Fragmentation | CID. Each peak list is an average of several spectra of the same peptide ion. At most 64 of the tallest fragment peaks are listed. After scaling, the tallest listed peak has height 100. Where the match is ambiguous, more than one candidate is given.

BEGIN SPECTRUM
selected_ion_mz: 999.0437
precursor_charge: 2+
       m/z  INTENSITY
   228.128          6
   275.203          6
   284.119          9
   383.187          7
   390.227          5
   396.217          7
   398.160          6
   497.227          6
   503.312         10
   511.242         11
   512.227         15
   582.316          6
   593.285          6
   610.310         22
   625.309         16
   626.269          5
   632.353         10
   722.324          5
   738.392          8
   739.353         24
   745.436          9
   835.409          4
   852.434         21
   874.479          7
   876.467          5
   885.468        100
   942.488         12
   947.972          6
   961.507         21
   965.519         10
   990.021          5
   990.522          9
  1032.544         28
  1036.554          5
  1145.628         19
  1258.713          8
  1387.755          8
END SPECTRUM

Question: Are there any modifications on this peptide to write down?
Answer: No modifications to list.

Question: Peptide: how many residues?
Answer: It has 18 residues.

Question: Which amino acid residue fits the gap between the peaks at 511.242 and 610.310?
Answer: The spacing of 99.068 matches valine (V), whose residue mass is 99.068.

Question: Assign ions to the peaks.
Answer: 275.203 is y2; 390.227 is y3; 503.312 is y4; 632.353 is y5; 745.436 is y6; 874.479 is y7; 961.507 is y8; 1032.544 is y9; 1145.628 is y10; 1258.713 is y11; 1387.755 is y12; 885.468 is y16(2+); 942.488 is y17(2+); 228.128 is b2; 396.217 is b4; 511.242 is b5; 610.310 is b6; 739.353 is b7; 852.434 is b8; 965.519 is b9; 1036.554 is b10; 876.467 is y16-H2O(2+); 593.285 is b6-NH3; 722.324 is b7-NH3; 835.409 is b8-NH3; 582.316 is a6; 990.021 is p-H2O(2+); 990.522 is p-NH3(2+); 284.119 is int(PAD); 383.187 is int(PADV); 398.160 is int(NPAD); 512.227 is int(PADVE); 625.309 is int(PADVEI)

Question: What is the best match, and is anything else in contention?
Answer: {"INPADVEIIASELELDKK": 0.99}